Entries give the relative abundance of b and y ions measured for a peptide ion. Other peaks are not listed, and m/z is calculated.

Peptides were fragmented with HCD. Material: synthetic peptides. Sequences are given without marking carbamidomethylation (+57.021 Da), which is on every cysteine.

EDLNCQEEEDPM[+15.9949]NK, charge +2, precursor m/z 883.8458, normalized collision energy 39
> 147.11:7 y1+
> 245.08:46 b2+
> 261.16:42 y2+
> 358.16:6 b3+
> 408.19:18 y3+
> 472.20:6 b4+
> 505.24:100 y4+
> 620.27:6 y5+
> 632.23:2 b5+
> 749.31:2 y6+
> 878.36:4 y7+
> 1007.40:4 y8+

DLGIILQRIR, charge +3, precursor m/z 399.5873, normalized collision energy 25
> 175.12:2 y1+
> 229.12:5 b2+
> 286.14:4 b3+
> 343.23:2 y5++
> 399.77:21 y6++
> 456.31:5 y7++
> 484.82:100 y8++

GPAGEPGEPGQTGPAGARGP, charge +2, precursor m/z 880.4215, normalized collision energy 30
> 155.08:9 b2+
> 226.12:11 b3+
> 283.14:8 b4+
> 400.23:2 y4+
> 412.18:33 b5+
> 457.25:8 y5+
> 509.24:5 b6+
> 533.28:19 y12++
> 566.26:7 b7+
> 597.80:1 y13++
> 625.34:8 y7+
> 674.83:100 y15++
> 682.36:15 y8+
> 695.30:35 b8+
> 739.36:2 y16++
> 767.87:2 y17++
> 783.41:14 y9+
> 849.37:1 b10+
> 851.91:3 y19++
> 911.47:3 y10+
> 968.49:6 y11+
> 977.43:3 b11+
> 1065.54:89 y12+
> 1078.48:2 b12+
> 1135.50:1 b13+
> 1194.59:4 y13+
> 1251.61:7 y14+
> 1348.66:76 y15+
> 1477.70:2 y16+
> 1534.72:3 y17+
> 1605.76:3 y18+

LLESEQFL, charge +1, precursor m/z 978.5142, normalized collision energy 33
> 132.10:26 y1+
> 227.18:100 b2+
> 279.17:20 y2+
> 356.22:41 b3+
> 407.23:11 y3+
> 443.25:19 b4+
> 572.29:17 b5+
> 700.35:9 b6+
> 847.42:7 b7+

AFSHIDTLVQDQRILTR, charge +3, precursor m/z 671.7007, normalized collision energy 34
> 175.12:25 y1+
> 219.11:9 b2+
> 276.17:3 y2+
> 306.14:2 b3+
> 389.25:4 y3+
> 393.75:76 y6++
> 443.20:15 b4+
> 502.33:6 y4+
> 515.29:4 y8++
> 556.29:6 b5+
> 564.83:6 y9++
> 621.37:5 y10++
> 671.89:100 y11++
> 729.41:85 y12++
> 756.38:2 b13++
> 772.36:4 b7+
> 785.95:86 y13++
> 854.48:21 y14++
> 885.45:3 b8+
> 897.99:29 y15++
> 971.53:2 y16++
> 1227.60:2 b11+